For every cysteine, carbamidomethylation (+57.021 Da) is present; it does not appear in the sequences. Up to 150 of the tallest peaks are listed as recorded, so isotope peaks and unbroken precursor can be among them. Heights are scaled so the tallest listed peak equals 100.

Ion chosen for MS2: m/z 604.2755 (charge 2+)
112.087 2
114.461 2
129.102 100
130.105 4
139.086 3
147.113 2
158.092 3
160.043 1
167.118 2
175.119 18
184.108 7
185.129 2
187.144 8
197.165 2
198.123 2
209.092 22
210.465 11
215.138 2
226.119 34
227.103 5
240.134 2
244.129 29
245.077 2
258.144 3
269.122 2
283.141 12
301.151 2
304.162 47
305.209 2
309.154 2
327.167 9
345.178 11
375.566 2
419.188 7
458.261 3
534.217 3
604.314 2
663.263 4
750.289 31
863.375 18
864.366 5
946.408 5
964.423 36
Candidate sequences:
- DKTISEDDER [99%]
Cleavages seen: 8 of 9; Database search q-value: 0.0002; From protein: Ribosome-recycling factor (frr, Q0KA19); Residues the ladder does not order: D1-K2
Assigned peaks:
ion	m/z
imm(R-NH3)	112.087
y(1)-NH3	158.092
y(1)	175.119
TI-CO internal	187.144
TI internal	215.138
b(2)-H2O	226.119
b(2)-NH3	227.103
b(2)	244.129
ED internal	245.077
y(2)	304.162
b(3)-H2O	327.167
b(3)	345.178
y(3)	419.188
b(4)	458.261
y(4)	534.217
y(5)	663.263
y(6)	750.289
y(7)	863.375
y(8)-H2O	946.408
y(8)	964.423

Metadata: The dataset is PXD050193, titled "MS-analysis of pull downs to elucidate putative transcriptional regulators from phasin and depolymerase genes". Sample species: Cupriavidus necator H16. The sample: strain: Re2058/pCB113 (derived from H16); material: promoter pull-down eluate from crude protein extract; medium: mineral salts medium with canola oil and urea; treatment: promoter DNA pull-down. Digestion protease: trypsin. Acquisition was done on Q Exactive HF. Charge deconvolution was applied to those fragments whose charge was readable.